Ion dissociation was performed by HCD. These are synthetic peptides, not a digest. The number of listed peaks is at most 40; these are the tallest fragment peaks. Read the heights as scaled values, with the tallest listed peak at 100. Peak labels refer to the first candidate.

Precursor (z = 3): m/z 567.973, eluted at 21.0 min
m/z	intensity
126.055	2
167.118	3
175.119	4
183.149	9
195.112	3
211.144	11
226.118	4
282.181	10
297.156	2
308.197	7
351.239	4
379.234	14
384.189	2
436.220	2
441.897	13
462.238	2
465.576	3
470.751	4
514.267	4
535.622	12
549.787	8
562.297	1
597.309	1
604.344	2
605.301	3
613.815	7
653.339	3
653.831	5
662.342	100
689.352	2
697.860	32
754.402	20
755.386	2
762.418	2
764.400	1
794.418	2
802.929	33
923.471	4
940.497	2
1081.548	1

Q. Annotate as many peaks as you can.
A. a2 = 167.118, y1 = 175.119, int(PL-CO) = 183.149, b2 = 195.112, int(PL) = 211.144, int(PQ) = 226.118, int(PLA) = 282.181, int(APQ) = 297.156, b3 = 308.197, a4 = 351.239, b4 = 379.234, int(PQAS) = 384.189, y9-NH3++ = 462.238, y14+++ = 465.576, y9++ = 470.751, y10++ = 514.267, y16+++ = 535.622, y11++ = 549.787, precursor-NH3+++ = 562.297, y5-NH3 = 597.309, b6 = 604.344, y12-NH3++ = 605.301, y12++ = 613.815, y13-H2O++ = 653.339, y13-NH3++ = 653.831, y13++ = 662.342, y14-NH3++ = 689.352, y14++ = 697.860, y15++ = 754.402, y7-NH3 = 755.386, b8 = 762.418, b16++ = 764.400, y16-NH3++ = 794.418, y16++ = 802.929, y9-NH3 = 923.471, y9 = 940.497, y11-NH3 = 1081.548

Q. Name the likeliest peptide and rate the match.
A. PPLAPQASPAGTGPRER
Match confidence: firm, 99%